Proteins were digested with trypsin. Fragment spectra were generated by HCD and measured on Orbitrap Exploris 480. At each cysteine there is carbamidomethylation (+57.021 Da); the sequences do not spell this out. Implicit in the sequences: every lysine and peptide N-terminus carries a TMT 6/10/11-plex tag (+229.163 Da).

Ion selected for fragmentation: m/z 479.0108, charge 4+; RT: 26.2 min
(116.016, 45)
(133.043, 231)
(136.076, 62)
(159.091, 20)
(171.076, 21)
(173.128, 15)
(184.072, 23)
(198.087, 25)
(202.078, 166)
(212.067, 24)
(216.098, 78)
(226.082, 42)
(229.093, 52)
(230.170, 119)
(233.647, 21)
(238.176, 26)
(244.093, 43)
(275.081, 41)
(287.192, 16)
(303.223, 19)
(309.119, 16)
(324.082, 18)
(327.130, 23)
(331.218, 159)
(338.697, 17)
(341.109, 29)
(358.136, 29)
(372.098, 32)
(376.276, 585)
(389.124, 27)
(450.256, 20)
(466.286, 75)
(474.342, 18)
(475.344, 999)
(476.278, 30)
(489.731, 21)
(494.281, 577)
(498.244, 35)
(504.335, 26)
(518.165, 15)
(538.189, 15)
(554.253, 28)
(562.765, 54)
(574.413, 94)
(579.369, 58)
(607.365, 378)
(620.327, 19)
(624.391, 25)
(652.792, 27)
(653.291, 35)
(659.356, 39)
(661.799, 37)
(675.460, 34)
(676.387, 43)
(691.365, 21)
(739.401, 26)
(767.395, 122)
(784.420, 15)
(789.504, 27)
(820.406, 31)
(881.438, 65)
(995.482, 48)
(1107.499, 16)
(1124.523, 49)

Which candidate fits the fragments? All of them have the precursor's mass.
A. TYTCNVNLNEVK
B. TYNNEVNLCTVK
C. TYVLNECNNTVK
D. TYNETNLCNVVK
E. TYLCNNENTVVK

E; TYLCNNENTVVK. Ion types: b and y; matched: 5 for A, 5 for B, 5 for C, 6 for D and 13 for E.

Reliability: 99%
Annotated peaks:
133.043 → imm(C(cam))
136.076 → imm(Y)
198.087 → int(NT-H2O)
216.098 → int(NT)
226.082 → int(NE-H2O)
229.093 → int(NN)
230.170 → tag ion
238.176 → y_2(2+)
244.093 → int(NE)
275.081 → int(CN)
303.223 → a_1
331.218 → b_1
358.136 → int(NNE)
376.276 → y_1
389.124 → int(CNN)
466.286 → a_2
475.344 → y_2
494.281 → b_2
518.165 → int(CNNE)
574.413 → y_3
579.369 → a_3
607.365 → b_3
675.460 → y_4
739.401 → a_4
767.395 → b_4
789.504 → y_5
881.438 → b_5
995.482 → b_6
1107.499 → b_7-NH3
1124.523 → b_7